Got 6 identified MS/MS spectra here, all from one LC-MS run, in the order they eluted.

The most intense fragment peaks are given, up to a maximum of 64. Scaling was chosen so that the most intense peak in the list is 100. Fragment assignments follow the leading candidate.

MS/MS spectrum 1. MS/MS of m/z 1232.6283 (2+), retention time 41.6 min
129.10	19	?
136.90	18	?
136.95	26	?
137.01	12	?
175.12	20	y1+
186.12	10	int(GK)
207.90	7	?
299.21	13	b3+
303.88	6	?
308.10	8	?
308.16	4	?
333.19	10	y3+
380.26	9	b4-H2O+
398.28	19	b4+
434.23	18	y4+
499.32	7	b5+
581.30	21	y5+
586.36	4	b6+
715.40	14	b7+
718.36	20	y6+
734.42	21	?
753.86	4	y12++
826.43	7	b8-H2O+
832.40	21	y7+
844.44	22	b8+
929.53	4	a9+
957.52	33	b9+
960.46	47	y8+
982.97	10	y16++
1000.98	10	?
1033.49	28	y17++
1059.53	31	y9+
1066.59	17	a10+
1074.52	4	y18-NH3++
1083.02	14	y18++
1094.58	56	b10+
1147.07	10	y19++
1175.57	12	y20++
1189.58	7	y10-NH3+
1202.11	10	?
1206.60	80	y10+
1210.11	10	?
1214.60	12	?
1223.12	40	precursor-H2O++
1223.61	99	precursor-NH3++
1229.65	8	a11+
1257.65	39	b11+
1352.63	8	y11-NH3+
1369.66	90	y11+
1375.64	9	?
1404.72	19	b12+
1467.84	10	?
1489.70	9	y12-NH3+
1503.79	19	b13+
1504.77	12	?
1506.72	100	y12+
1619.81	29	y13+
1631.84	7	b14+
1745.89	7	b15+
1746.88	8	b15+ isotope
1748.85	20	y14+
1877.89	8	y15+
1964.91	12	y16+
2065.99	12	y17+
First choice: IGKVTSEELHYFVQNHFTSAR isolated at M+1
ID confidence: 0.99
Molecular formula: C111H167N31O33; Cleavages seen: 19 of 20; Protein: Cytochrome b-c1 complex subunit 2, mitochondrial (UQCRC2, P22695); Measured neutral mass: 2463.242 Da (M+1 peak); Residues the ladder does not order: S19-A20

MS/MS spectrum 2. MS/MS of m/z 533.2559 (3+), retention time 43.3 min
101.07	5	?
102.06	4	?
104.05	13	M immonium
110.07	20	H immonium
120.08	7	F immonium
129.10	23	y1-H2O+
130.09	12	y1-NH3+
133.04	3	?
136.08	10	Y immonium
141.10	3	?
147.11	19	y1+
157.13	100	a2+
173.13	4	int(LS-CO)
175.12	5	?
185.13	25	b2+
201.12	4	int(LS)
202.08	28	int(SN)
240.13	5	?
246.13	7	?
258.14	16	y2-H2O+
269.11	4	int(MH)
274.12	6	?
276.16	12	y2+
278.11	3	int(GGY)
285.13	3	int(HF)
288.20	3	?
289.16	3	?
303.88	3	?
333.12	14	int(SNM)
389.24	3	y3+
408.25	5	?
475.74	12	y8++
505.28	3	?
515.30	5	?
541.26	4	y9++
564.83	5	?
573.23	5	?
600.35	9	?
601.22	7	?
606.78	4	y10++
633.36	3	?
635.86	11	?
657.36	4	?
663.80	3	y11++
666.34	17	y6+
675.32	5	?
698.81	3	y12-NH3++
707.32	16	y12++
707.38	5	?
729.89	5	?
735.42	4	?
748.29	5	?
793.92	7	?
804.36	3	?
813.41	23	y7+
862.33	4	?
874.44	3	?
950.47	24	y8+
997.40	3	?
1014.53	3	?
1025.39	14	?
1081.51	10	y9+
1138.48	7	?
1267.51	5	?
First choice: ALSNMMHFGGYIQ[Deamidated]K
ID confidence: 0.99
Molecular formula: C71H108N18O20S2; Cleavages seen: 10 of 13; Protein: Troponin T, cardiac muscle (TNNT2, P45379); Measured neutral mass: 1596.746 Da; Residues the ladder does not order: A1-L2, G9-Y11

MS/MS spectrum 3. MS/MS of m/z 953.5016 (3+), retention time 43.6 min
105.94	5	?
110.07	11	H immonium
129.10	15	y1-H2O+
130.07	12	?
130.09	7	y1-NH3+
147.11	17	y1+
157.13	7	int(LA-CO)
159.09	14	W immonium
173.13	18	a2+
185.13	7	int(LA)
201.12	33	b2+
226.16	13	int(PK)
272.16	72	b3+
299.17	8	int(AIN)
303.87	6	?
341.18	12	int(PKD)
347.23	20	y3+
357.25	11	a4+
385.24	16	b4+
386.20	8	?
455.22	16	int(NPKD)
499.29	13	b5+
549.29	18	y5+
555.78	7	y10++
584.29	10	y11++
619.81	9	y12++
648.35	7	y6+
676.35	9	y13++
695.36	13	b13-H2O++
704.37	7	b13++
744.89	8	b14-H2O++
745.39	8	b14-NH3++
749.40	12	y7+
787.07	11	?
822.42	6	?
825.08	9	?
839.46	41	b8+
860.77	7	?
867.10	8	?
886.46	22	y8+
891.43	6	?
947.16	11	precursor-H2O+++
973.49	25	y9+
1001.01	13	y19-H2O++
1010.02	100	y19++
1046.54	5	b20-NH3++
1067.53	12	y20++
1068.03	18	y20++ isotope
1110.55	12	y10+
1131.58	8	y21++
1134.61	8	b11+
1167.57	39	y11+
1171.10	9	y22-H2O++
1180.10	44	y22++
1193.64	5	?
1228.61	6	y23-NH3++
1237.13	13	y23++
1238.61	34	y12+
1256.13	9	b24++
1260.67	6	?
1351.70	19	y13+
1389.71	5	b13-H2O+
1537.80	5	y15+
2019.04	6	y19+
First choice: SLAINPKDPPTWSVLAGHSHTVSDSIK isolated at M+1
ID confidence: 0.99
Molecular formula: C127H201N35O40; Cleavages seen: 21 of 26; Protein: Talin-2 (TLN2, Q9Y4G6); Measured neutral mass: 2857.483 Da (M+1 peak); Residues the ladder does not order: S1-L2, P9-T11, S23-D24, S25-I26

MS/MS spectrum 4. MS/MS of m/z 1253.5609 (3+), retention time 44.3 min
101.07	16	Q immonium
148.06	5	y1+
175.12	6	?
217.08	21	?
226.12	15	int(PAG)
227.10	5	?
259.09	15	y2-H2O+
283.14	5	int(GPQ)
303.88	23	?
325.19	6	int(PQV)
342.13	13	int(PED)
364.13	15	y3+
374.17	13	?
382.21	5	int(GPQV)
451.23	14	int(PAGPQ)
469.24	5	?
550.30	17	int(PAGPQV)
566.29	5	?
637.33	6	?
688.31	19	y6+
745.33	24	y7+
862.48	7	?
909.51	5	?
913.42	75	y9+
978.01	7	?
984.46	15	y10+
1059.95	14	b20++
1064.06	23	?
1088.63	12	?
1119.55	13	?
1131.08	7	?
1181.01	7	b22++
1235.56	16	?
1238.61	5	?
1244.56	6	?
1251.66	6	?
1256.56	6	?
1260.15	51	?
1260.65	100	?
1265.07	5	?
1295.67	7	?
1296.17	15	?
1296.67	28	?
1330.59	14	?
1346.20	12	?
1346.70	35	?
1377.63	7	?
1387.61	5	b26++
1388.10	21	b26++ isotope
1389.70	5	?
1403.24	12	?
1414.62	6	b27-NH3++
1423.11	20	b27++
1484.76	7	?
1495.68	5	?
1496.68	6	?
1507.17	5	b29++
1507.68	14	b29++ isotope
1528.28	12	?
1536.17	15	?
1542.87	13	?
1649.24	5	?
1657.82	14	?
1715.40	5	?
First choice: DSNPEDSGEGKKESLESEAELEGLQDAPAGPQVSEE isolated at M+1
ID confidence: 0.85
Molecular formula: C153H241N41O69; Cleavages seen: 8 of 35; Protein: Ankyrin repeat and MYND domain-containing protein 2 (ANKMY2, Q8IV38); Measured neutral mass: 3757.661 Da (M+1 peak); Residues the ladder does not order: D1-E20, L21-E22, G23-D26, P28-A29, P31-V33, S34-E35

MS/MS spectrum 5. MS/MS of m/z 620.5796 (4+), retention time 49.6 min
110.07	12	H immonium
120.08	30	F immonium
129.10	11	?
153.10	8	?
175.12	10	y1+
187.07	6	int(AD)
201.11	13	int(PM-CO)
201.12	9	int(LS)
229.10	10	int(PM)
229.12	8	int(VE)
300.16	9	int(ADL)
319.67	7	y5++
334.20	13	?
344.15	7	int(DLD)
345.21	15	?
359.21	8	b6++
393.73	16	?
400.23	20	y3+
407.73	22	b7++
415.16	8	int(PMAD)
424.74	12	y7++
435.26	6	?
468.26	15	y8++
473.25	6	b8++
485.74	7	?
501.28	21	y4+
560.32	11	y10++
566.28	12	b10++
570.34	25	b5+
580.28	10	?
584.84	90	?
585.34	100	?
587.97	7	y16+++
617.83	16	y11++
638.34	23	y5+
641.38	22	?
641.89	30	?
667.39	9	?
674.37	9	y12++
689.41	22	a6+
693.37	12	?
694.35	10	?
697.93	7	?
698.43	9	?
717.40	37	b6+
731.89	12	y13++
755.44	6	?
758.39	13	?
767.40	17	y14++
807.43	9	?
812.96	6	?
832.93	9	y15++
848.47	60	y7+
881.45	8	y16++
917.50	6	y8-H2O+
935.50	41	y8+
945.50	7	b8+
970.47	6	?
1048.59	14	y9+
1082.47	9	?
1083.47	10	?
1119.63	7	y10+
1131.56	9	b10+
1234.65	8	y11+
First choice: RKGVEFPMADLDALSPIHTPQR isolated at M+1
ID confidence: 0.99
Molecular formula: C109H176N32O32S; Cleavages seen: 15 of 21; Protein: TOM1-like protein 2 (TOM1L2, Q6ZVM7); Measured neutral mass: 2478.289 Da (M+1 peak); Residues the ladder does not order: R1-E5, P16-I17, P20-Q21

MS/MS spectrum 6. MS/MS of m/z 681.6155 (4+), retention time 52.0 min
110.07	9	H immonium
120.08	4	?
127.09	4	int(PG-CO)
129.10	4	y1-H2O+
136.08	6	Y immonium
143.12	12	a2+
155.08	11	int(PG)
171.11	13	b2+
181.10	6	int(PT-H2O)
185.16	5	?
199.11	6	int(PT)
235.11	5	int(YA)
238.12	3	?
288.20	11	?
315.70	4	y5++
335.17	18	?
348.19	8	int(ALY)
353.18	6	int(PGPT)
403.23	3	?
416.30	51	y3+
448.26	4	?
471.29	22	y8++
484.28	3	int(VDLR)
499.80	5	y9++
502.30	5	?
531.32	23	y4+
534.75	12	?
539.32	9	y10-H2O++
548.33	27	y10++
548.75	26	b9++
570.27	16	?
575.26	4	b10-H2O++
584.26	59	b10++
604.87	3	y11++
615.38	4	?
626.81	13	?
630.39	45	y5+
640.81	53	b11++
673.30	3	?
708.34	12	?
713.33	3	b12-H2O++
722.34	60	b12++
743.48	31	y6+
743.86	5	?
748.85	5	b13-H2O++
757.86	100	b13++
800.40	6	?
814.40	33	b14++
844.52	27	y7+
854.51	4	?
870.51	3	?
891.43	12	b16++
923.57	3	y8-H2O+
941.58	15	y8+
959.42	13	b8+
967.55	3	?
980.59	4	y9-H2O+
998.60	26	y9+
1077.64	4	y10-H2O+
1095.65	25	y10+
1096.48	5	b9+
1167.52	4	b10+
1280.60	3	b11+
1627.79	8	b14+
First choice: GLEDC[Carbamidomethyl]RLDHALYALPGPTIVDLRK isolated at M+1
ID confidence: 0.99
Molecular formula: C120H196N34O36S; Cleavages seen: 15 of 23; Protein: Heat shock protein beta-3 (HSPB3, Q12988); Measured neutral mass: 2722.433 Da (M+1 peak); Residues the ladder does not order: G1-L2, E3-D8, L22-K24

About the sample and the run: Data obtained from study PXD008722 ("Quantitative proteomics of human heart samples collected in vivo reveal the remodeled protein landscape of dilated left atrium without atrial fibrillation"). organism=Homo sapiens. Tissue homogenized, TCA precipitated, reduced/alkylated, Lys-C/trypsin in-solution digest, C18 SepPak desalting, high-pH reversed-phase prefractionation into 12 fractions; nano-LC C18 1 h gradient, Q Exactive HF, positive ESI, data-dependent Top12 HCD. Conditions of this sample: material: right atrium biopsy; clinical group: mitral valve regurgitation; fraction: 5. The digestion used trypsin. Fragmentation was carried out by HCD.